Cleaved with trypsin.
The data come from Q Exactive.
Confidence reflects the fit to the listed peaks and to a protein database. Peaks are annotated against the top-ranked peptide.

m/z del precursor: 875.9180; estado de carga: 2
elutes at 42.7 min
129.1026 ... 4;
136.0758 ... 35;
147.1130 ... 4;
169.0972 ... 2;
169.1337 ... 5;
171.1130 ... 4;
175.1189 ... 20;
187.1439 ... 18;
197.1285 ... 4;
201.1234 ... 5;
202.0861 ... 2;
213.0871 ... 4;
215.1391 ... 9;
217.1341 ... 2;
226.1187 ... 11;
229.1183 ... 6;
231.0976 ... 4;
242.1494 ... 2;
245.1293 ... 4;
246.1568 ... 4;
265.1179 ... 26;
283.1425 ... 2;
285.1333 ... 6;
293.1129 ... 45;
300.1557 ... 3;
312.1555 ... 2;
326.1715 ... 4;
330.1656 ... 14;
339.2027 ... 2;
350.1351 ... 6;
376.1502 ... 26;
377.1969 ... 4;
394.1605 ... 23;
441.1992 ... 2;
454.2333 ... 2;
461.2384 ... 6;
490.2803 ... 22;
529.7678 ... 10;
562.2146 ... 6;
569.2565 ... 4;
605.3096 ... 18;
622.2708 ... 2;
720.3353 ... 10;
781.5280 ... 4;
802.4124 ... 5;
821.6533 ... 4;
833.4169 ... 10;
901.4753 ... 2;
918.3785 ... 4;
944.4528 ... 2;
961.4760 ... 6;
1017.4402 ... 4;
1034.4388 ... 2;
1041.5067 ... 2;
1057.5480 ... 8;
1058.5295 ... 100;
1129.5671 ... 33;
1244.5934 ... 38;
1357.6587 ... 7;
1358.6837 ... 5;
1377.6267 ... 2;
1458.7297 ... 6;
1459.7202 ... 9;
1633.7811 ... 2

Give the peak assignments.
1058.5295 [y9], 293.1129 [b2], 1244.5934 [y11], 136.0758 [imm Y], 1129.5671 [y10], 265.1179 [a2], 376.1502 [b3-H2O], 394.1605 [b3], 490.2803 [y4], 175.1189 [y1], 605.3096 [y5], 187.1439 [internal TI-CO], 330.1656 [internal TID], 226.1187 [internal PQ], 720.3353 [y6], 833.4169 [y7], 529.7678 [y9^2], 215.1391 [internal TI], 961.4760 [y8], 229.1183 [internal ID], 1458.7297 [y13], 201.1234 [internal ID-CO], 231.0976 [internal ET], 213.0871 [internal ET-H2O], 197.1285 [internal TI-H2O], 377.1969 [y3], 246.1568 [y2], 245.1293 [internal LM], 569.2565 [internal PQIDD], 300.1557 [internal IDA], 312.1555 [internal TID-H2O], 242.1494 [internal QI], 169.0972 [internal AP], 944.4528 [y8-NH3], 1041.5067 [y9-NH3], 622.2708 [b5], 339.2027 [internal PQI]

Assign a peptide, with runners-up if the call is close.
{"YETIDAPQIDDLMAR": 0.99}

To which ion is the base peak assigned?
m/z 1058.5295 is y9: the last 9 residues (PQIDDLMAR), charge 1+.

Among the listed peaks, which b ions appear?
b2, b3 and b5.

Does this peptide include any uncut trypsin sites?
No missed sites.